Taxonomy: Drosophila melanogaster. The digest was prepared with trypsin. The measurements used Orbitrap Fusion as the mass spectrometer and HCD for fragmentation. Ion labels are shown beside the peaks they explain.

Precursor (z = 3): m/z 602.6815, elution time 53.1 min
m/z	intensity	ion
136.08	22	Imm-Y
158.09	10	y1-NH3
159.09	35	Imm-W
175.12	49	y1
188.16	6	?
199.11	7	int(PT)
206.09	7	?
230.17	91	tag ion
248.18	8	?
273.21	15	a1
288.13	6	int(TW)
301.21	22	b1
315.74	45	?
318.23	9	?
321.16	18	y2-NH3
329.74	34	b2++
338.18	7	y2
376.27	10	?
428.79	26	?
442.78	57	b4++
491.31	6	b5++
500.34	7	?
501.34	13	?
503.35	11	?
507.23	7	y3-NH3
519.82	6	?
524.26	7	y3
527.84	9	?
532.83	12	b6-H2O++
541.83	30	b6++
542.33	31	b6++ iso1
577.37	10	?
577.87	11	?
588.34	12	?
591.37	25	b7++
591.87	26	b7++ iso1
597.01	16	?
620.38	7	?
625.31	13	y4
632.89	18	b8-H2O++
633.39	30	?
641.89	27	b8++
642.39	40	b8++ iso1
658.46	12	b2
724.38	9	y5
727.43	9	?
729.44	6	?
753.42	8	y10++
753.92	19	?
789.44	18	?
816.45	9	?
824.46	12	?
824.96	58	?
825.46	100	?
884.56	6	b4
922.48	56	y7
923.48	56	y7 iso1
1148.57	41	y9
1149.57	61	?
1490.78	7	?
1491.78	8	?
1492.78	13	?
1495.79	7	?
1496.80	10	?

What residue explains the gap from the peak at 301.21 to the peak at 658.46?
Here the gap is 357.25, a match for lysine (K) with a TMT 6/10/11-plex tag with its residue mass of 357.26.

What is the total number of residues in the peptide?
Its length is 11 residues.

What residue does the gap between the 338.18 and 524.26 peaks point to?
The separation is 186.08, consistent with tryptophan (W) at residue mass 186.08.

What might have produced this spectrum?
(+229.16)-AK(+229.16)PEPTVTWYR (confidence 0.99)

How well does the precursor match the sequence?
Referenced to the computed m/z of 602.6820, the error is -0.8 ppm.

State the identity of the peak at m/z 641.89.
The ion b8++ accounts for m/z 641.89: the first 8 residues (AKPEPTVT), charge 2+.

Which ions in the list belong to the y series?
y1, y2, y3, y4, y5, y7, y9 and y10.

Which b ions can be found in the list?
b1, b2, b4, b5, b6, b7 and b8.